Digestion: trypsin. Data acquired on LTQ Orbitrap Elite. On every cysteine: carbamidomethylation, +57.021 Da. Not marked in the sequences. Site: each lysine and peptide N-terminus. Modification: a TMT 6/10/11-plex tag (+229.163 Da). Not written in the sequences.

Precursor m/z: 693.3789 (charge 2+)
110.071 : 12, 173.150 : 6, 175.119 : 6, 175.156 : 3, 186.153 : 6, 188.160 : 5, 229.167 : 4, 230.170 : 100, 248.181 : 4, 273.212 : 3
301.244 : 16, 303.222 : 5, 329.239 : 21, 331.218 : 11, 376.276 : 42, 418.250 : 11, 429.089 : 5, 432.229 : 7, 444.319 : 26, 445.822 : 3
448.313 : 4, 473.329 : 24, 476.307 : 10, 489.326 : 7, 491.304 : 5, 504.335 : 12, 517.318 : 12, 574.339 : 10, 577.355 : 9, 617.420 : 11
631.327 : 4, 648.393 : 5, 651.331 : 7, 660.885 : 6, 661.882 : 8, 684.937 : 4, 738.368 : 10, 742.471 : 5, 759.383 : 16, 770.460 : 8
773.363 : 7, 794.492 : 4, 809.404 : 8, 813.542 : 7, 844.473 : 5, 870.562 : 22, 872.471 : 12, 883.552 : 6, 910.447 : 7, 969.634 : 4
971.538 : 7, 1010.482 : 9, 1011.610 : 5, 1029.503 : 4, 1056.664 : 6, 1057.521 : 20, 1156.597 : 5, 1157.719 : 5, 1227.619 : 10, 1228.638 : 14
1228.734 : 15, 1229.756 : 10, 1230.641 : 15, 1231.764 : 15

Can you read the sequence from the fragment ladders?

Converting the precursor at m/z 693.3789 (2+) to neutral mass gives 1384.743 Da.

y series read C-terminus first; origin at water plus a proton (19.018):
y1 376.276: +357.258 = K(+229.16)
y2 491.304: +115.028 = D
y3 651.331: +160.027 = C(+57.02)
y4 738.368: +87.037 = S
y5 809.404: +71.036 = A
y6 910.447: +101.043 = T
y7 1057.521: +147.074 = F
Remaining mass between the last y ion and MH+: 328.23 = V with the terminal +229.16

b series read N-terminus first; origin at a proton (1.007):
b1 329.239: +328.232 = V with the terminal +229.16
b2 476.307: +147.068 = F
b3 577.355: +101.048 = T
b4 648.393: +71.038 = A
b? 1010.482: +362.089 = a gap, not read here
How far from the last b ion to MH+ minus water? 357.26 = K(+229.16)

The sequence assigned to this spectrum is VFTASCDK, and its computed mass is 1384.743 Da.

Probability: 99%
Assigned peaks:
ion	m/z
whole tag	230.170
a1	301.244
b1	329.239
y1	376.276
a2	448.313
b2	476.307
y2	491.304
b3	577.355
b4	648.393
y3	651.331
y4	738.368
y5	809.404
y6	910.447
b7	1010.482
y7	1057.521